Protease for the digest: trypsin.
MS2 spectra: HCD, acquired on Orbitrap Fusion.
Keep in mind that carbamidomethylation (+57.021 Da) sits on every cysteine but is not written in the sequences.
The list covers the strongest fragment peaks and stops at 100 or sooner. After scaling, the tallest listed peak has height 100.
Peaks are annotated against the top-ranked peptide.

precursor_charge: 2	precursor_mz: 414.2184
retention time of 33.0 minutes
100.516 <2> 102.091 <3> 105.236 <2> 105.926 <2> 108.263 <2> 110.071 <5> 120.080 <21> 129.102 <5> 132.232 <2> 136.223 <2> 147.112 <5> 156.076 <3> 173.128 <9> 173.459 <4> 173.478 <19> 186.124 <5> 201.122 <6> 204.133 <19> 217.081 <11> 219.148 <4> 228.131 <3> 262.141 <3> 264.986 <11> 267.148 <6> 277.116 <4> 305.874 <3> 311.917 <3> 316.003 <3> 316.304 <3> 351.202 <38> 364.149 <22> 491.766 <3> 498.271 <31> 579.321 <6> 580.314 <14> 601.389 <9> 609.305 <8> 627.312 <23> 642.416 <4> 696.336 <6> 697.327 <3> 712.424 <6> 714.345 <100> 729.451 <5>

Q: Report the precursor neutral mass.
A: With 1.00728 as the proton mass, (m/z − 1.00728) × 2 = 826.422 Da.

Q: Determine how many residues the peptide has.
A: Length: 7 residues.

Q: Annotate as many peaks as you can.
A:
- 147.112: y1 +K
- 204.133: y2 +G
- 351.202: y3 +F
- 498.271: y4 +F
- 627.312: y5 +E
- 714.345: y6 +S
- 201.122: b2 +IS
- 129.102: y1-H2O
- 186.124: y2-H2O
- 609.305: y5-H2O
- 696.336: y6-H2O
- 697.327: y6-NH3
- 173.128: a2
- 217.081: int SE
- 277.116: int EF
- 364.149: int SEF
- 120.080: imm F

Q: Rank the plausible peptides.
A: {"ISEFFGK": "99%"}

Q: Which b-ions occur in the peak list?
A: b2.

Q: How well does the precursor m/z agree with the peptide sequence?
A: Compared with the calculated m/z (414.2185), the error amounts to -0.3 ppm.

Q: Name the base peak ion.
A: Ion: y6. m/z: 714.345. Corresponds to the last 6 residues (SEFFGK), charge 1+.